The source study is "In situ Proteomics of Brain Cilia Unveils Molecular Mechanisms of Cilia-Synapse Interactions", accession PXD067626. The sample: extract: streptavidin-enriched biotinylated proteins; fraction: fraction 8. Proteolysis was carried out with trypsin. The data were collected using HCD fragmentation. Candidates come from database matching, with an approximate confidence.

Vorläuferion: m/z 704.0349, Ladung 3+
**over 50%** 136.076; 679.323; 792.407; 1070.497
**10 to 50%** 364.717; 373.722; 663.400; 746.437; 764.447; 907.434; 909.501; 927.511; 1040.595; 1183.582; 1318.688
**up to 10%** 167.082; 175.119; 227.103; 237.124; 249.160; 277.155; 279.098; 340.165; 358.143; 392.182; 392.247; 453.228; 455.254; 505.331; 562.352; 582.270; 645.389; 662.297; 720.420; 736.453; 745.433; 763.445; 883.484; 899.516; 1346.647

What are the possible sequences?
(+304.21)-SLGTTYIYDIPEMFR
Estimated probability: 99%
Alternatives: none in contention

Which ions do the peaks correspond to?
136.076,immonium Y
175.119,y1+
227.103,PE internal
249.160,YI-CO internal
277.155,YI internal
279.098,YD internal
340.165,y5++
358.143,PEM internal
392.182,IYD internal
392.247,b1+
453.228,y3+
505.331,b2+
562.352,b3+
582.270,y4+
645.389,b4-H2O+
662.297,y5-NH3+
663.400,b4+
679.323,y5+
736.453,a5+
746.437,b5-H2O+
764.447,b5+
792.407,y6+
899.516,a6+
907.434,y7+
909.501,b6-H2O+
927.511,b6+
1040.595,b7+
1070.497,y8+
1183.582,y9+
1318.688,b9+
1346.647,y10+